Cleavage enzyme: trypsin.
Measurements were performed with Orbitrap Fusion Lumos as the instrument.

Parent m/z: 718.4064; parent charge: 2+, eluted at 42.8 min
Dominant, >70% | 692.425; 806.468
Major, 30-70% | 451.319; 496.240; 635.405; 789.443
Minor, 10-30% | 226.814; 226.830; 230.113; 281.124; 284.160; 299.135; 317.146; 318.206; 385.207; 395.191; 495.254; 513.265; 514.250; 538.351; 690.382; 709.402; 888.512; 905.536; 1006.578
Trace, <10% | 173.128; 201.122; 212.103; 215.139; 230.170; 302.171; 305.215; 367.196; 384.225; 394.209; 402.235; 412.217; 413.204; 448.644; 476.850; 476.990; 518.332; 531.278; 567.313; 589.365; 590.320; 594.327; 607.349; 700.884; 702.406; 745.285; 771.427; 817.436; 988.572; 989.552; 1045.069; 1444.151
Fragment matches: y1 +K[TMTpro] (451.319) | y2 +S (538.351) | y3 +P (635.405) | y4 +G (692.425) | y5 +N (806.468) | y6 +V (905.536) | y7 +T (1006.578) | b2 +QT (230.113) | b3 +S (317.146) | b5 +LT (531.278) | y5-NH3 (789.443) | y6-NH3 (888.512) | y7-H2O (988.572) | y7-NH3 (989.552) | b2-H2O (212.103) | b3-H2O (299.135) | b4-H2O (412.217) | b4-NH3 (413.204) | b5-H2O (513.265) | b5-NH3 (514.250) | prec-H2O++ (709.402) | int(SL-CO) (173.128) | int(SL) (201.122) | int(LT) (215.139) | int(TSL-H2O) (284.160) | int(TSL) (302.171) | whole tag (305.215)
Rank 1: QTSLTVNGPSK[TMTpro]
Match probability: 0.99
Formula: C55[13C]7H107N15[15N]2O21
Matched intensity: 68%
Bonds covered: 9 of 10
Stretches of unproven order: Q1-T2